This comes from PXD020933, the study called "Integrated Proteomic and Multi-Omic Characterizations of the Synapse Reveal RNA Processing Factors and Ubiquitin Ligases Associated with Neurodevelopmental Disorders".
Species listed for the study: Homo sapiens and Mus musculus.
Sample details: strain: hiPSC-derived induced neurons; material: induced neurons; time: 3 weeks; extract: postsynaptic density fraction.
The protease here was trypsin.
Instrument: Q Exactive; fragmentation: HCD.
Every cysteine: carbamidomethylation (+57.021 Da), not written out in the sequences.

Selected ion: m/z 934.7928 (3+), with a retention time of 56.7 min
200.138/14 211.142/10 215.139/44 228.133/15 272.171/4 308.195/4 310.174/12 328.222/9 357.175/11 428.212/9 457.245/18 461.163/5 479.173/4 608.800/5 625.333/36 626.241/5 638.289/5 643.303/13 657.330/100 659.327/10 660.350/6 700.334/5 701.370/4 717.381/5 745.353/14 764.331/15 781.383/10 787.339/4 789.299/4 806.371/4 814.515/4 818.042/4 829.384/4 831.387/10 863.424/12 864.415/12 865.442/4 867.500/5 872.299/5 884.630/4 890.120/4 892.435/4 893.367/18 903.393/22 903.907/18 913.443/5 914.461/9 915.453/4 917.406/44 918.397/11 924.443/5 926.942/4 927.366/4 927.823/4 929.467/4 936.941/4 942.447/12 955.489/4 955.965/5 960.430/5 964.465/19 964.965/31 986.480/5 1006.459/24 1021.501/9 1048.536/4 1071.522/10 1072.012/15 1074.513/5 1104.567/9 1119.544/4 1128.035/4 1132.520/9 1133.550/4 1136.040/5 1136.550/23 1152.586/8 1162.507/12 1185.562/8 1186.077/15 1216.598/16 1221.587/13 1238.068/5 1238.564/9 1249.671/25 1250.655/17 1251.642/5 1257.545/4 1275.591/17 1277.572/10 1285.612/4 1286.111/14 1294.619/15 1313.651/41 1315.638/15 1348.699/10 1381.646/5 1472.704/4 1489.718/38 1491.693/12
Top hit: TILSDDWKDAKTDPPIIEGNM[+15.9949]EAAR (90%)
Modified residues: oxidation on M21
Molecular formula: C120H192N32O43S
Theoretical neutral mass: 2801.3542 Da
Precursor mass error: +0.9 ppm
Cleavages seen: 11 of 24
Residues the ladder does not order: T1-I2, S4-W7, K8-D9, A10-D13, N20-R25
Fragment ions:
* 764.331 = y7
* 893.367 = y8
* 1006.459 = y9
* 1119.544 = y10
* 1216.598 = y11
* 608.800 = y11^2
* 1313.651 = y12
* 657.330 = y12^2
* 986.480 = y18^2
* 1238.068 = y22^2
* 1294.619 = y23^2
* 215.139 = b2
* 328.222 = b3
* 831.387 = b7
* 1074.513 = b9
* 1489.718 = b13
* 745.353 = b13^2
* 955.489 = b17^2
* 1048.536 = b19^2
* 700.334 = y7-CH4SO
* 829.384 = y8-CH4SO
* 625.333 = y12-CH4SO^2
* 913.443 = y17-H2O^2
* 1128.035 = y20-H2O^2
* 1185.562 = y21-H2O^2
* 1285.612 = y23-H2O^2
* 1286.111 = y23-NH3^2
* 942.447 = b8-NH3
* 1472.704 = b13-NH3
* 308.195 = int. PPI
* 1238.564 = y22^2+i